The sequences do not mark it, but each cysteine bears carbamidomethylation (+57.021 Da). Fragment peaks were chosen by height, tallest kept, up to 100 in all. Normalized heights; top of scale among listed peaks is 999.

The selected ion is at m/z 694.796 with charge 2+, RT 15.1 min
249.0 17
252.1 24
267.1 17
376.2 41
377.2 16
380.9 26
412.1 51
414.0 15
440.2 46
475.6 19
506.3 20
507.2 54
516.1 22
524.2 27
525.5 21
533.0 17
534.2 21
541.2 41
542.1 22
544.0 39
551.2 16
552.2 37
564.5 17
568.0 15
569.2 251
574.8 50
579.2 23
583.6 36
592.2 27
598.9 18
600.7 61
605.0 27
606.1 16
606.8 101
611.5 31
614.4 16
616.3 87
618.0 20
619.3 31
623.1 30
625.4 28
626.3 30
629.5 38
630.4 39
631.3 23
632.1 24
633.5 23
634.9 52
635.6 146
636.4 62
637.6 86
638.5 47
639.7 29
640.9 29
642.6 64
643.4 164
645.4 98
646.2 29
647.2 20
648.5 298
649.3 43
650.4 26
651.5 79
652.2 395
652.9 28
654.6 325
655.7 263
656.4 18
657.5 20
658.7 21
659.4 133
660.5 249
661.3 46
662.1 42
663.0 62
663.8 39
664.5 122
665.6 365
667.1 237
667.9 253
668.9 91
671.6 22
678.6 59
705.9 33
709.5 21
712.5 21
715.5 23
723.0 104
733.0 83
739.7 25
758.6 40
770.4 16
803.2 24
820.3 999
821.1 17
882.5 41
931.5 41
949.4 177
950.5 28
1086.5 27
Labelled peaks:
  376.2 y3 +SNR
  507.2 y4 +M
  820.3 y7 +PSE
  949.4 y8 +E
  440.2 b4
  569.2 b5 +E
  931.5 y8-H2O
  552.2 b5-NH3
  412.1 a4
  541.2 a5
  950.5 y8 isotope
Peptide call: STNHEPSEMSNR [0.99]
Elemental formula: C53H85N19O23S
Bonds covered: 4 of 11
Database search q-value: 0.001
Order taken from the database: S1-H4, P6-E8, S10-R12

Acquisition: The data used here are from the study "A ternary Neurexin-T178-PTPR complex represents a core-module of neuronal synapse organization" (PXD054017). Species in the dataset: Mus musculus and Rattus norvegicus. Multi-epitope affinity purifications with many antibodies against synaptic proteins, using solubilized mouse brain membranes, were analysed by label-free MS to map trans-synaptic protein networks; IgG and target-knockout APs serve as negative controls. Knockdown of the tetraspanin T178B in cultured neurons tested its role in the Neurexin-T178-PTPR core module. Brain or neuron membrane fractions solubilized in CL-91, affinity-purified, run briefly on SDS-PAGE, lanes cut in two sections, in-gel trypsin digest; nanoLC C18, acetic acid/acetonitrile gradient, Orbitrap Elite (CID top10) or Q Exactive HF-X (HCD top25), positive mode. The sample: material: brain membrane fraction; treatment: affinity purification with anti-NRX1-3; method: Orbitrap Elite, CID top10. The enzyme used for digestion was trypsin. The technique used to fragment the peptides was CID. Fragments were measured at unit resolution, so match them within 0.5 m/z.